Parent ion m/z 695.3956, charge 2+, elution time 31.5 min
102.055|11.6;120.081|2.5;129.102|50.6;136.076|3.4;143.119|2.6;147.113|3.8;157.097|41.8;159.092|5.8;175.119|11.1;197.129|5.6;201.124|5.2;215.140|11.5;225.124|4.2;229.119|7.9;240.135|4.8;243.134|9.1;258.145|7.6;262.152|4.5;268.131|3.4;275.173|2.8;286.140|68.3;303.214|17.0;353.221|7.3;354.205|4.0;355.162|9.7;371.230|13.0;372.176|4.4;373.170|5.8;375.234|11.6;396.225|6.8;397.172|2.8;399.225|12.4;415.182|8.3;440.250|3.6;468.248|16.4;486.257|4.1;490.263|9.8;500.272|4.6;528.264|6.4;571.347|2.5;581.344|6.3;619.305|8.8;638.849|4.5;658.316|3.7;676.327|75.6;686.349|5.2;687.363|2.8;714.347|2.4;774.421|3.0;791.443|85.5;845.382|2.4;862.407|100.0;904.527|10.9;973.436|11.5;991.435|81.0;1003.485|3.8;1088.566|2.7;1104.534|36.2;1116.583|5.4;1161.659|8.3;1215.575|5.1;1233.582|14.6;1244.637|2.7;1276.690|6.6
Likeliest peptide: IDGLSIPYLDKR [99%]
Molecular formula: C63H104N16O19 | Calculated mass: 1388.7664 Da | Precursor error: +7.4 ppm | Bonds covered: 8 of 11 | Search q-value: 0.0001 | Protein: DegT/DnrJ/EryC1/StrS aminotransferase (aspB-like1, Q6M0C0) | Residues: 260-271 | Neutral mass: 1388.777 Da | Order not fixed by the main ion series: P7-D10
Fragment matches: {"y6": 791.443, "b3": 286.140, "y2": 303.214, "b5-H2O": 468.248, "a4": 371.230, "b4": 399.225, "y1": 175.119, "y7": 904.527, "y10": 1161.659, "b2": 229.119, "a3": 258.145, "y6^2": 396.225, "y11": 1276.690, "internal DGLS": 373.170, "a2": 201.124, "y11^2": 638.849, "b5": 486.257, "b3-H2O": 268.131, "Y immonium": 136.076, "y6-NH3": 774.421}
Likely co-fragmented peptide: GVEIEWGEDLSR [z=2] - b2 157.097, y2 262.152, y3 375.234, y4 490.263, b5 528.264, y5 619.305, y6 676.327, b6 714.347, y7 862.407, y9 1104.534, y10 1233.582

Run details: The study covers Nitratidesulfovibrio vulgaris str. Hildenborough and Methanococcus maripaludis S2. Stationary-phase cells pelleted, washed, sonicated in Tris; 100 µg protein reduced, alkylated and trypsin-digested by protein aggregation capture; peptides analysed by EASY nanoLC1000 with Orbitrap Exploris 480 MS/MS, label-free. The sample: treatment: monoculture; material: whole cells; medium: CCMA medium, anaerobic, 37 °C; time: stationary phase. The protease here was trypsin. Spectra were recorded on Orbitrap Exploris 480 using HCD fragmentation.